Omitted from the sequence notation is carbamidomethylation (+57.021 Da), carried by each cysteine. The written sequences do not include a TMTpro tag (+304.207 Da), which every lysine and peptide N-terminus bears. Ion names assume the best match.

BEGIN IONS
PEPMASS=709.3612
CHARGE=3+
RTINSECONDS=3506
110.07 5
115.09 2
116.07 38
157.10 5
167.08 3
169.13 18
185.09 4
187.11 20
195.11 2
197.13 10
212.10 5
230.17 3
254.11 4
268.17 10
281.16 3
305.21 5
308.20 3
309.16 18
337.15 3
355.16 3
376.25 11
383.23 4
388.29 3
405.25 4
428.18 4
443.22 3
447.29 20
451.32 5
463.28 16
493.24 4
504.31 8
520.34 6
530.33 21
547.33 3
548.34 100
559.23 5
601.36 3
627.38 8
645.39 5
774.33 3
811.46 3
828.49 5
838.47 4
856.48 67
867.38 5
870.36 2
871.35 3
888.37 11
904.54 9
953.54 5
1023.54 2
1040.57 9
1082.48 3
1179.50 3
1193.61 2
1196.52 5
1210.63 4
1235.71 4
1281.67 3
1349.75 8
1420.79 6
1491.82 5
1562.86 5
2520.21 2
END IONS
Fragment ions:
116.07 y(1)+
187.11 y(2)+
383.23 y(4)+
376.25 b(1)+
447.29 b(2)+
548.34 b(3)+
645.39 b(4)+
856.48 b(6)+
953.54 b(7)+
1040.57 b(8)+
268.17 y(3)-H2O+
530.33 b(3)-H2O+
627.38 b(4)-H2O+
838.47 b(6)-H2O+
1023.54 b(8)-NH3+
1210.63 b(10)-H2O+
1281.67 b(11)-H2O+
520.34 a(3)+
828.49 a(6)+
157.10 PS-CO internal
167.08 PS-H2O internal
169.13 PV-CO internal
185.09 PS internal
195.11 PP internal
197.13 PV internal
212.10 PN internal
309.16 PPN internal
493.24 PPNPS internal
559.23 PSSTAD internal
305.21 cleaved tag
Ranked matches:
1. AATPPNPSSTADSAGNPVAP | 99%
Calculated mass: 2125.0612 Da | Explained intensity: 73% | Bond coverage: 10 of 19 | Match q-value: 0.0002 | Protein match: BAG family molecular chaperone regulator 3 (Bag3, A6IA08) | Residues: 555-574 | Observed mass: 2125.062 Da

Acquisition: Derived from Rattus norvegicus. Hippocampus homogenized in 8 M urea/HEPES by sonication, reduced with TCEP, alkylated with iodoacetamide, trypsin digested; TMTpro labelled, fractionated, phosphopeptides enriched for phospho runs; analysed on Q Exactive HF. Sample details: material: hippocampus; time: young adult (8 weeks old at start); tmt mix: ethanol gavage and water gavage rats; fraction: 14. Proteolytic enzyme: trypsin. The measurements were made on Q Exactive HF.